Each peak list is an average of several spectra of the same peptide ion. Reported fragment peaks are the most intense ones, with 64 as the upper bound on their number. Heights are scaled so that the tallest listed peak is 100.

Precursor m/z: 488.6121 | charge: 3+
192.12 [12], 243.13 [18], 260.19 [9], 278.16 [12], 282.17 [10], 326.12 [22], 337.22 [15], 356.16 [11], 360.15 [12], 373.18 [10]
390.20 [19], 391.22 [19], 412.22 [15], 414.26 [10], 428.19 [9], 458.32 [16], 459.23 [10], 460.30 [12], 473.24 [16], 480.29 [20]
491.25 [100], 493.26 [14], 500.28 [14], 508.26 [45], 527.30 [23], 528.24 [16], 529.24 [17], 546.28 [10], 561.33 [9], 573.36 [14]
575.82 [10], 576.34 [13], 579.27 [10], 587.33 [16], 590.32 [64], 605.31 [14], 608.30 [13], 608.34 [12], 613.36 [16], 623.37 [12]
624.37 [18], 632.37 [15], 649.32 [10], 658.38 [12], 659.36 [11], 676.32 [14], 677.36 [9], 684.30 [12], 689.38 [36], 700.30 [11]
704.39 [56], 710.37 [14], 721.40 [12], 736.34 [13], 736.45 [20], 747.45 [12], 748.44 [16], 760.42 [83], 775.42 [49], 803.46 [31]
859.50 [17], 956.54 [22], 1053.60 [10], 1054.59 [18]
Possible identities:
1) LEAPPPVAVVTGASR (prob. 99%)
Elemental formula: C65H110N18O20
Calculated monoisotopic mass: 1462.8144 Da
Cleavages seen: 10 of 14
Order taken from the database: L1-E2, G12-R15
Fragment matches: b(2) 243.13, y(4)-NH3 373.18, y(4) 390.20, int PPPV 391.22, y(5)-H2O 473.24, y(5) 491.25, b(5) 508.26, y(11)++ 527.30, int PPPVAV 561.33, y(12)++ 575.82, y(6) 590.32, b(6) 605.31, y(7) 689.38, b(7) 704.39, y(8) 760.42, b(8) 775.42, y(9) 859.50, y(10) 956.54, y(11) 1053.60

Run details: Sample origin: Zea mays. Peptide fragmentation: CID.